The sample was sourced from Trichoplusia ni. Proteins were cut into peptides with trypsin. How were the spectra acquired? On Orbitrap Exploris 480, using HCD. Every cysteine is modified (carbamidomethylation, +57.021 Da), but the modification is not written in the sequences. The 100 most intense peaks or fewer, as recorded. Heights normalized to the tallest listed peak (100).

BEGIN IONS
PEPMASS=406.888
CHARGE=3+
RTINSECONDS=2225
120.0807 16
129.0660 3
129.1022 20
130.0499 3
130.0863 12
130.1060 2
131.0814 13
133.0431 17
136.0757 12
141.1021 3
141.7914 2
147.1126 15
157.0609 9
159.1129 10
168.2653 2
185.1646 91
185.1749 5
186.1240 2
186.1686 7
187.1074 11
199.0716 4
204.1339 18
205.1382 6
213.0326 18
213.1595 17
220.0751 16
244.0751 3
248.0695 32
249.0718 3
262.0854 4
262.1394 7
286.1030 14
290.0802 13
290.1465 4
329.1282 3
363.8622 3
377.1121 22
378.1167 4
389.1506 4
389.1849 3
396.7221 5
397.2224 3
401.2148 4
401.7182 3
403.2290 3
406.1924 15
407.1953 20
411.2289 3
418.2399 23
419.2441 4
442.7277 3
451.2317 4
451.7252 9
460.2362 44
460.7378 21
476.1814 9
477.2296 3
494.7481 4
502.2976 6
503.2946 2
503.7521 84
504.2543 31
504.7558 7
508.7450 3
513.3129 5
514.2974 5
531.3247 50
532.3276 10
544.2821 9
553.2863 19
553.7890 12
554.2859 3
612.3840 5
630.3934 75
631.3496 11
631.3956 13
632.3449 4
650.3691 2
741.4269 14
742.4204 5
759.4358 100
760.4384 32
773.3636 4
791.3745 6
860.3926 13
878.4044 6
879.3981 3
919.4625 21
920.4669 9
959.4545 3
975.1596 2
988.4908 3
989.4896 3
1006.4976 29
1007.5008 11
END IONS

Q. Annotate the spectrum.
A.
147.1126: y1
262.1394: y2
418.2399: y3
531.3247: y4
630.3934: y5
759.4358: y6
919.4625: y7
460.2362: y7++
1006.4976: y8
503.7521: y8++
553.2863: y9++
213.1595: b2
129.1022: y1-H2O
130.0863: y1-NH3
513.3129: y4-H2O
514.2974: y4-NH3
612.3840: y5-H2O
741.4269: y6-H2O
451.2317: y7-H2O++
451.7252: y7-NH3++
988.4908: y8-H2O
494.7481: y8-H2O++
544.2821: y9-H2O++
185.1646: a2
401.2148: prec-NH3+++
159.1129: int. VS-CO
187.1074: int. VS
220.0751: int. SC-CO
248.0695: int. SC
262.0854: int. CE-CO
290.0802: int. CE
377.1121: int. SCE
389.1506: int. CEV
476.1814: int. VSCE
133.0431: C(cam) immonium
130.1060: y1-H2O iso1
186.1686: a2 iso1
249.0718: int. SC iso1
378.1167: int. SCE iso1
419.2441: y3 iso1
460.7378: y7++ iso1
504.2543: y8++ iso1
504.7558: y8++ iso2
532.3276: y4 iso1
553.7890: y9++ iso1
554.2859: y9++ iso2
631.3956: y5 iso1
760.4384: y6 iso1
920.4669: y7 iso1
1007.5008: y8 iso1

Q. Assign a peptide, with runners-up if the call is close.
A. IVSCEVIRDK
Posterior probability: 0.99

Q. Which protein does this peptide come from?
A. peptidylprolyl isomerase (LOC113505569, A0A7E5WVG0), residues 266 to 275.

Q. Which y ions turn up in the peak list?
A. y1, y2, y3, y4, y5, y6, y7, y8 and y9.

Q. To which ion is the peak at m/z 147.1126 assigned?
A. Peak m/z 147.1126 -> y1: the last residue (K), charge 1+.